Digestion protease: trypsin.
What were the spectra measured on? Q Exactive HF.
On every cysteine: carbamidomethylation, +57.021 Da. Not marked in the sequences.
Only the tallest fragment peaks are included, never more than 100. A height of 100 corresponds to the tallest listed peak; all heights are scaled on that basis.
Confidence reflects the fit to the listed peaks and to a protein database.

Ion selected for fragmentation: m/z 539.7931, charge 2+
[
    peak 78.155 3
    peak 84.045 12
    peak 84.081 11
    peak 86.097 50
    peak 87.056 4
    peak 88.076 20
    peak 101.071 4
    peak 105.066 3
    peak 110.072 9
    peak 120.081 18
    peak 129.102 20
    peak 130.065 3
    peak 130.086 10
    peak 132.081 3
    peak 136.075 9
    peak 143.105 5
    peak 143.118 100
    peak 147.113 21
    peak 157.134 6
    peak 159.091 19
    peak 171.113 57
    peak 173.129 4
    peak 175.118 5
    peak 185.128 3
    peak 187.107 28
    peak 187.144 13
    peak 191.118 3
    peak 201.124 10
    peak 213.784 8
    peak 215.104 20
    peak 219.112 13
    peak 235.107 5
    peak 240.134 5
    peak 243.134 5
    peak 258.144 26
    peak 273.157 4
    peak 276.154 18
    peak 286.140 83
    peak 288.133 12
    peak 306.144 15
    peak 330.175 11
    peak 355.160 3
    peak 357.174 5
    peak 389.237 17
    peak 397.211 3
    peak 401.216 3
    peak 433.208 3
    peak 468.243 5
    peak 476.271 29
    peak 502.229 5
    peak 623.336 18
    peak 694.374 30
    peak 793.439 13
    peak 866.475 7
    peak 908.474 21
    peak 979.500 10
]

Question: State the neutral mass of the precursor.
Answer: Take the m/z, subtract 1.00728, multiply what remains by 2, and you get 1077.572 Da.

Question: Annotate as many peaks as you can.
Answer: 84.045 E-H2O immonium; 84.081 K-NH3 immonium; 86.097 L/I immonium; 120.081 F immonium; 129.102 y1-H2O+; 130.086 y1-NH3+; 143.118 a2+; 147.113 y1+; 171.113 b2+; 173.129 int(SL-CO); 187.107 int(DV-CO); 191.118 int(AF-CO); 201.124 int(SL); 215.104 int(DV); 219.112 int(AF); 235.107 int(FS); 243.134 int(LE); 258.144 a3+; 276.154 y2+; 286.140 b3+; 288.133 int(AFS-H2O); 306.144 int(AFS); 357.174 int(ADVA); 389.237 y3+; 433.208 int(DVAF); 476.271 y4+; 623.336 y5+; 694.374 y6+; 793.439 y7+; 908.474 y8+; 979.500 y9+

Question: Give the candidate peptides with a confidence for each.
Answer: VADVAFSLEK
Assignment confidence: firm
Also possible: none